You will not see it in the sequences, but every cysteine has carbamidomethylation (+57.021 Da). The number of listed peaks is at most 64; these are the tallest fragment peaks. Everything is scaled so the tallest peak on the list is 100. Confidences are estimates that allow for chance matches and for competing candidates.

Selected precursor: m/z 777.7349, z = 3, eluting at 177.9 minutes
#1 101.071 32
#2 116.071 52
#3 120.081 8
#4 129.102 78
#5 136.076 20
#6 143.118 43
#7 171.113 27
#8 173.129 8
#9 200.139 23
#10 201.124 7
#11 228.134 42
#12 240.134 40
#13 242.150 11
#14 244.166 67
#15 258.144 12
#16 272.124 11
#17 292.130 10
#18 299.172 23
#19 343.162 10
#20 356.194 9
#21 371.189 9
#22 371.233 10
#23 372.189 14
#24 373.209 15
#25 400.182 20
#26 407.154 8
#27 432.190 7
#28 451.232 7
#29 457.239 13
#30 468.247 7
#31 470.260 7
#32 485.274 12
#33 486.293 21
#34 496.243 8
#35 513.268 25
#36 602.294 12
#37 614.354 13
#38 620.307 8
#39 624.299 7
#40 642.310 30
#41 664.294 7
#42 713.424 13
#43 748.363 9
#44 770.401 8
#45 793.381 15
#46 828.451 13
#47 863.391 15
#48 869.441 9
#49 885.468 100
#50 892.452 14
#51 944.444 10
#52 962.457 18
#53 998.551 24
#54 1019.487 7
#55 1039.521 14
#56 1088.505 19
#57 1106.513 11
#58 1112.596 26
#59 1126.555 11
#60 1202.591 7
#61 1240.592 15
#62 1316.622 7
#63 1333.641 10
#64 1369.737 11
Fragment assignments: 101.071 imm Q, 116.071 y1, 136.076 imm Y, 143.118 a2, 171.113 b2, 173.129 internal SL-CO, 200.139 internal LN-CO, 201.124 internal SL, 228.134 internal LN, 240.134 internal EK-H2O, 242.150 internal LQ, 244.166 y2, 258.144 internal EK, 272.124 internal DVG, 292.130 internal YQ, 299.172 b3, 343.162 internal QDV, 356.194 b4, 371.233 internal LEK, 372.189 internal GSLN, 373.209 y3, 400.182 internal QDVG, 407.154 internal YQD, 457.239 b5, 470.260 internal VQLE, 486.293 y4, 602.294 b6-H2O, 614.354 y5, 620.307 b6, 713.424 y6, 748.363 b7, 828.451 y7, 863.391 b8, 885.468 y8, 944.444 b9-H2O, 962.457 b9, 998.551 y9, 1019.487 b10, 1088.505 b11-H2O, 1106.513 b11, 1112.596 y10, 1316.622 b13-NH3, 1333.641 b13, 1369.737 y13
ID: GLQGTYQDVGSLNIGDVQLEKP 99%
Elemental formula: C101H163N27O36; Error: +3.2 ppm; Cleavages seen: 20 of 21; Taxon: Homo sapiens; Measured neutral mass: 2330.183 Da

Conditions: The sample was prepared from Homo sapiens. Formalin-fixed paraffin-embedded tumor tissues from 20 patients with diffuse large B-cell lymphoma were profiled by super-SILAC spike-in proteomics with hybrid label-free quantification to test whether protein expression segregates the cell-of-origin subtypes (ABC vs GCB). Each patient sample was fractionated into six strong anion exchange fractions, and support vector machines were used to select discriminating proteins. Sample conditions: material: formalin-fixed paraffin-embedded tumor tissue; clinical group: diffuse large B-cell lymphoma; mixed: patient tumor and super-SILAC cell line standard; extract: tryptic peptides, strong anion exchange fractionation. Note that fragmentation was by HCD.